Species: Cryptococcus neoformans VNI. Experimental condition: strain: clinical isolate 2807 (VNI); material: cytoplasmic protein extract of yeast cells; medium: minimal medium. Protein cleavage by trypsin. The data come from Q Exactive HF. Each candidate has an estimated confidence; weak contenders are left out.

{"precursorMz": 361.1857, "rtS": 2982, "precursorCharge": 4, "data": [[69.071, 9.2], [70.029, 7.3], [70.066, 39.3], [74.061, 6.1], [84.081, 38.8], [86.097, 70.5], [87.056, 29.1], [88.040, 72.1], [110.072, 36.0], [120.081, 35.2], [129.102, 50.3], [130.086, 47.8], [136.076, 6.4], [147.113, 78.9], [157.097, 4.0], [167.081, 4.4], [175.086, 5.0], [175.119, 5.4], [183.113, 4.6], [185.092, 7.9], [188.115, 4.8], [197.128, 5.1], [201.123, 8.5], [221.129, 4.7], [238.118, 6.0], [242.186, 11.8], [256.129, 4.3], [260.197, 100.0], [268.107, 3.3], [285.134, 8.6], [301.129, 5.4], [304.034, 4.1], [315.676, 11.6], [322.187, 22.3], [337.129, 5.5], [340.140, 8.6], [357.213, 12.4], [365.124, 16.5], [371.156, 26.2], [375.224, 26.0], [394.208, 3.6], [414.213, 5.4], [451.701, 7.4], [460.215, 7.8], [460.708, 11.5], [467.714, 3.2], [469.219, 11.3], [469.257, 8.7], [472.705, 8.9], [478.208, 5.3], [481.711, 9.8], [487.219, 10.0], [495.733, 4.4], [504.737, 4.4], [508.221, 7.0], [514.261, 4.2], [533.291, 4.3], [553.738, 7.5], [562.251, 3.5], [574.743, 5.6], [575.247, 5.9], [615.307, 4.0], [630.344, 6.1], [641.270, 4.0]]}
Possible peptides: {"NFHLYHPSADIK": "confident, 99%"}
PTMs: none | Theoretical neutral mass: 1440.7150 Da | Precursor mass error: -0.9 ppm | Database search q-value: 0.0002 | From protein: Multifunctional fusion protein (CNAG_05602, J9W469) | Protein positions: 302-313 | Measured neutral mass: 1440.714 Da
Explained peaks: 260.197 y2 | 147.113 y1 | 88.040 immonium D | 86.097 immonium L/I | 129.102 y1-18 | 130.086 y1-17 | 70.066 immonium P | 84.081 immonium K-17 | 110.072 immonium H | 120.081 immonium F | 87.056 a1 | 371.156 internal PSAD | 375.224 y3 | 357.213 y3-18 | 242.186 y2-18 | 315.676 y6^2+ | 285.134 internal FH | 185.092 internal PS | 136.076 immonium Y | 630.344 y6 | 74.061 y1^2+ | 238.118 internal PSA-18 | 414.213 internal HLY | 301.129 internal YH | 188.115 y3^2+ | 167.081 internal PS-18 | 533.291 y5 | 256.129 internal PSA | 157.097 internal PS-28 | 394.208 y10^3+